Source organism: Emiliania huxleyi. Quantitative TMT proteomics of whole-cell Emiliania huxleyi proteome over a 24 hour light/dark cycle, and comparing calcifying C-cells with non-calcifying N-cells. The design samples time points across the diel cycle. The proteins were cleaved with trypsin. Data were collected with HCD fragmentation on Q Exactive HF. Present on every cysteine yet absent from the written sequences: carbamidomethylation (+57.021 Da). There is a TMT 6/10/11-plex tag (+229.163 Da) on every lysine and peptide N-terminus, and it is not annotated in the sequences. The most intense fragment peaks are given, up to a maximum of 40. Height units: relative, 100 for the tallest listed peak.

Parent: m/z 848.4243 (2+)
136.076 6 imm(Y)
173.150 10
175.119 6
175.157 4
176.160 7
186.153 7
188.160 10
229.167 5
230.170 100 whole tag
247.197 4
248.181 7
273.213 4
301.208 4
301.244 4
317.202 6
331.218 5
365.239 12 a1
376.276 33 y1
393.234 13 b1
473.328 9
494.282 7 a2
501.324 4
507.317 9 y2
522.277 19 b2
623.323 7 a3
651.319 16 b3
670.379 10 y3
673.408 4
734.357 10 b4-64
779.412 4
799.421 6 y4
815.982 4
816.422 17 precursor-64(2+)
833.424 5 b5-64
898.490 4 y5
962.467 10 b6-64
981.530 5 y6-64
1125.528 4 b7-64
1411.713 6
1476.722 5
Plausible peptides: {"YEEM(+15.99)VEYMK": "99%"}
Error: +2.3 ppm
Intensity explained: 71%
Backbone bonds with an ion: 8 of 8
Measured neutral mass: 1694.834 Da